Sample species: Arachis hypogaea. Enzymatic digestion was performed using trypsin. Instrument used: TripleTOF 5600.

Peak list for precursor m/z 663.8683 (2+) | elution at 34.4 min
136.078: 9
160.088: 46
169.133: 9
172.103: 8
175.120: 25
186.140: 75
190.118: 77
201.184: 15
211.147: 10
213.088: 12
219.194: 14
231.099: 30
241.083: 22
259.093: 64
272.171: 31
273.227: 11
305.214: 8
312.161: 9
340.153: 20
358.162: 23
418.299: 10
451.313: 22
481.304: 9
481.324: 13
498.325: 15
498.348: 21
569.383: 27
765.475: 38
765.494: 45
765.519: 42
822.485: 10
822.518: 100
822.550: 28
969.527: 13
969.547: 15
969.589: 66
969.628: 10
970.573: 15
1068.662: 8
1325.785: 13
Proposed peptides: {"EEVFGPVAPLLR": "99%"}
Calculated monoisotopic mass: 1325.7343 Da
Explained intensity: 44%
Bonds covered: 7 of 11
Protein's organism: Arachis hypogaea
Neutral mass: 1325.722 Da
Fragment matches: {"175.120": "y1", "498.348": "y4", "569.383": "y5", "765.494": "y7", "822.518": "y8", "969.589": "y9", "1068.662": "y10", "259.093": "b2", "358.162": "b3", "241.083": "b2-H2O", "340.153": "b3-H2O", "231.099": "a2"}